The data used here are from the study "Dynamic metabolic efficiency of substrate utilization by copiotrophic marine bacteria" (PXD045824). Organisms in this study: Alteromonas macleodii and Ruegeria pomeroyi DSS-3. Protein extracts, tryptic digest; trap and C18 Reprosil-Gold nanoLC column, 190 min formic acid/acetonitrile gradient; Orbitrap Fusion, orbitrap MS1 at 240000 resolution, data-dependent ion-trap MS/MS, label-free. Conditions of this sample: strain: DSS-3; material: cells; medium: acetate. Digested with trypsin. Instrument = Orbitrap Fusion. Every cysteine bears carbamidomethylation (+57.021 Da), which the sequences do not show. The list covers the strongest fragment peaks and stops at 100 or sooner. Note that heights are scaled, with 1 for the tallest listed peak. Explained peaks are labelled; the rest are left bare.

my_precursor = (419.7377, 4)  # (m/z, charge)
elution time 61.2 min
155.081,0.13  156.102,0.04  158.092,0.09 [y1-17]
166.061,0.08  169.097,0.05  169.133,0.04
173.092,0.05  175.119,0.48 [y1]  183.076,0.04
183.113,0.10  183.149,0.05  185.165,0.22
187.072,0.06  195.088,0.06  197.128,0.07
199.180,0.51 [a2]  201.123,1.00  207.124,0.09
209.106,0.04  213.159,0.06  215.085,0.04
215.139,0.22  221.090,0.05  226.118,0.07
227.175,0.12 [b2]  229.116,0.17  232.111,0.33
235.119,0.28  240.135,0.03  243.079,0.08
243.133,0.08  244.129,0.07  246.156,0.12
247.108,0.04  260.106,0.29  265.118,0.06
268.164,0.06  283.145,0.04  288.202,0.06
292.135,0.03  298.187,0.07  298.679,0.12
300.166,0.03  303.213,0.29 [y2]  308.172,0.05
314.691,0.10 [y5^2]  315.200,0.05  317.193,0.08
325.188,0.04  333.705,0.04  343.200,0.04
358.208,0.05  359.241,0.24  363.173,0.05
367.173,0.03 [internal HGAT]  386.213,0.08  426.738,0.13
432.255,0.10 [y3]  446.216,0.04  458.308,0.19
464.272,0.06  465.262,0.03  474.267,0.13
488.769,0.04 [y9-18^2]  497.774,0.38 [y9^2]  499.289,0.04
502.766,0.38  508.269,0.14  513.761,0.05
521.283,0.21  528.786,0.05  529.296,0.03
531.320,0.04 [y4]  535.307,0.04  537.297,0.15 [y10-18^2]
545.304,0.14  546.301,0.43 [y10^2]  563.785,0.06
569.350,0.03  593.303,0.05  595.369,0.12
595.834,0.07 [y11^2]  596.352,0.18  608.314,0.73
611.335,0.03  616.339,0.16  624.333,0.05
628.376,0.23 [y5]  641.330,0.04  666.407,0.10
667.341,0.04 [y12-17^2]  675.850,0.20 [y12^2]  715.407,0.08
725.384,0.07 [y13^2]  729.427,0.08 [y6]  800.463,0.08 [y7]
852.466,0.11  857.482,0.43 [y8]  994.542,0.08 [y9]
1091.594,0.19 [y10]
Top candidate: IIVCVPHGATPVEKR
Chance of being right: 99%
Molecular formula: C74H126N22O20S; Theoretical neutral mass: 1674.9239 Da; Intensity explained: 33%; Protein: Cell shape-determining protein MreB (mreB, Q5LWC2); Protein positions: 109-123; Organism: Ruegeria pomeroyi; Observed mass: 1674.922 Da; Order not fixed by the main ion series: none